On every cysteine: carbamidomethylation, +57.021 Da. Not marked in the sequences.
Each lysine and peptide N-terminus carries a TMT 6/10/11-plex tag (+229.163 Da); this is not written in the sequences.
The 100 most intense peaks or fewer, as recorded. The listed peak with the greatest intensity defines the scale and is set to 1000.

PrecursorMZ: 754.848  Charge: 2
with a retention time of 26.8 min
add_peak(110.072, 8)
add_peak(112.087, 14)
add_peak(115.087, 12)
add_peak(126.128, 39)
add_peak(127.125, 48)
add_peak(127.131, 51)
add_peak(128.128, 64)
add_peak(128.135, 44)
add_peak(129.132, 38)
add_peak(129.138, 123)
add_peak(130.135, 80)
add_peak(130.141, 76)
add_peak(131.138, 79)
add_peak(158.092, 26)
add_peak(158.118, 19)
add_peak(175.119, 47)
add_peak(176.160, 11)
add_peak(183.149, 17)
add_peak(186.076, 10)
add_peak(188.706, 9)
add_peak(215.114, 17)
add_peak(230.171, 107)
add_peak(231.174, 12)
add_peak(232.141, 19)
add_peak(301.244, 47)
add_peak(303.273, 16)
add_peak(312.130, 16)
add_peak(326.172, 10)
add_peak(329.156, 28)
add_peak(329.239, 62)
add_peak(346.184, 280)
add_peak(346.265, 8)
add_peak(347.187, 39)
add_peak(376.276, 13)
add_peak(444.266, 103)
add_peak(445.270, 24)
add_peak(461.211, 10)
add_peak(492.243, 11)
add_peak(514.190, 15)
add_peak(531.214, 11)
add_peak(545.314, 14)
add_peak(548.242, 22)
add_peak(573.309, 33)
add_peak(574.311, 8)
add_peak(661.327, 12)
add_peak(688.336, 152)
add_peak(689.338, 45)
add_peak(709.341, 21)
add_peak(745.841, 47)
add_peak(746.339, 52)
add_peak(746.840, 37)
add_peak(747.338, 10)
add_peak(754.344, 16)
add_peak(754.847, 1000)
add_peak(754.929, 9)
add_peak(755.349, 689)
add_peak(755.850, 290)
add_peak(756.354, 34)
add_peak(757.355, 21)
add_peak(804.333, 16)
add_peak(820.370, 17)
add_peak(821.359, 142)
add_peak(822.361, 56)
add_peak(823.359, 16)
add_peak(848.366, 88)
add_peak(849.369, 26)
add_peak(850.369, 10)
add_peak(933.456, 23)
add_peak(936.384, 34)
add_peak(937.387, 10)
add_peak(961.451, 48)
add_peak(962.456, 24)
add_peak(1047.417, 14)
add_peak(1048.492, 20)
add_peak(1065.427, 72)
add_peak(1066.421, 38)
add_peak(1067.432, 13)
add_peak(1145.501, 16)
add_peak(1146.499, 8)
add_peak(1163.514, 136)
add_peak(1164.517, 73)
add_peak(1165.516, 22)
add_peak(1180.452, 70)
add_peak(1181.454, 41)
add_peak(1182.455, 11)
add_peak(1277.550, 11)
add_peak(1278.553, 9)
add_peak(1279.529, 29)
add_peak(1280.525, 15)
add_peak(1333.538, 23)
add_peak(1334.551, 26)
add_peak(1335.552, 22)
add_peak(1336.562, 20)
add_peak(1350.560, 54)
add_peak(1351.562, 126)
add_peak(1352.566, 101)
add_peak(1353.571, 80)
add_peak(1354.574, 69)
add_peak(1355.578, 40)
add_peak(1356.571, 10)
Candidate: VDEDCISDNGR (firm)
PTMs: only the fixed ones; Formula: C56[13C]4H98N17[15N]O25S; Cleavages seen: 10 of 10; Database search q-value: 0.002; Species: Mus musculus
What each peak is:
mz,ion
175.119,y1
232.141,y2
346.184,y3
461.211,y4
548.242,y5
661.327,y6
821.359,y7
936.384,y8
1065.427,y9
1180.452,y10
329.239,b1
444.266,b2
573.309,b3
688.336,b4
848.366,b5
961.451,b6
1048.492,b7
1163.514,b8
1277.550,b9
158.092,y1-NH3
215.114,y2-NH3
329.156,y3-NH3
531.214,y5-NH3
804.333,y7-NH3
1047.417,y9-H2O
1145.501,b8-H2O
301.244,a1
545.314,a3
820.370,a5
933.456,a6
745.841,p-H2O++
746.339,p-NH3++
754.847,p++
112.087,imm. R-NH3
230.171,whole tag
126.128,tag reporter
127.125,tag reporter
127.131,tag reporter
128.128,tag reporter
128.135,tag reporter
129.132,tag reporter
129.138,tag reporter
130.135,tag reporter
130.141,tag reporter
131.138,tag reporter
231.174,whole tag iso1
347.187,y3 iso1
445.270,b2 iso1
574.311,b3 iso1
689.338,b4 iso1
746.840,p-NH3++ iso1
747.338,p-NH3++ iso2
755.349,p++ iso1
755.850,p++ iso2
756.354,p++ iso3
822.361,y7 iso1
823.359,y7 iso2
849.369,b5 iso1
850.369,b5 iso2
937.387,y8 iso1
962.456,b6 iso1
1146.499,b8-H2O iso1
1164.517,b8 iso1
1165.516,b8 iso2
1181.454,y10 iso1
1182.455,y10 iso2
1278.553,b9 iso1

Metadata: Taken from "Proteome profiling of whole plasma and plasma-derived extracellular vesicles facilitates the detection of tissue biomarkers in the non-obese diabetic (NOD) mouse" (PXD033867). Organism: Mus musculus. Plasma from pre-diabetic NOD mice (a type 1 diabetes model) was profiled as whole depleted plasma and as plasma-derived extracellular vesicle fractions. The aim was to test whether parallel analysis increases proteome depth and helps find tissue-enriched proteins. Sample details: strain: NOD; fraction: HiRIEF fraction 02. Protein cleavage by trypsin. MS2 spectra: HCD, acquired on Q Exactive HF.